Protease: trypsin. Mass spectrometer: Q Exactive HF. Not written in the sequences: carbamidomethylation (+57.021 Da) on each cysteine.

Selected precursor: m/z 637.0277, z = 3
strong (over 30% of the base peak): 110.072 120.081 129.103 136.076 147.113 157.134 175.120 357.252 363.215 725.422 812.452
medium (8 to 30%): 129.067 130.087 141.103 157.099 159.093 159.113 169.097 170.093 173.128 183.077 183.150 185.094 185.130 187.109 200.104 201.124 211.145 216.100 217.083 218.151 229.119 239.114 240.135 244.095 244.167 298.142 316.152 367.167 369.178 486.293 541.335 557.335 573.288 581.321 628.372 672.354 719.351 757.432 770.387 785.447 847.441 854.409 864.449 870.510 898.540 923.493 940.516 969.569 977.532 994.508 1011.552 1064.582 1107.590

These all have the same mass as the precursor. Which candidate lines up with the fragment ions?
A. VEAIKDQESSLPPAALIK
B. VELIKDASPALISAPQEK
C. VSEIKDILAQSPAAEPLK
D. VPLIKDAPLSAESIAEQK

Option C. Matches among the b and y ions: 3 for A, 2 for B, 16 for C and 1 for D.

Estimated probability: 99%
Ion assignments:
129.103  y1-H2O
130.087  y1-NH3
147.113  y1
157.099  internal SP-CO
157.134  internal LA-CO
159.113  a2
169.097  b2-H2O
183.150  internal PL-CO
185.094  internal SP
185.130  internal LA
187.109  b2
200.104  internal AQ
201.124  internal DI-CO
211.145  internal PL
216.100  internal QS
217.083  internal SE
229.119  internal DI
240.135  internal PAA
298.142  b3-H2O
316.152  b3
357.252  y3
363.215  y7(2+)
369.178  internal PAAE
486.293  y4
557.335  b5
628.372  y6
672.354  b6
725.422  y7
785.447  b7
812.452  y8
898.540  b8
923.493  y9-NH3
940.516  y9
969.569  b9
1011.552  y10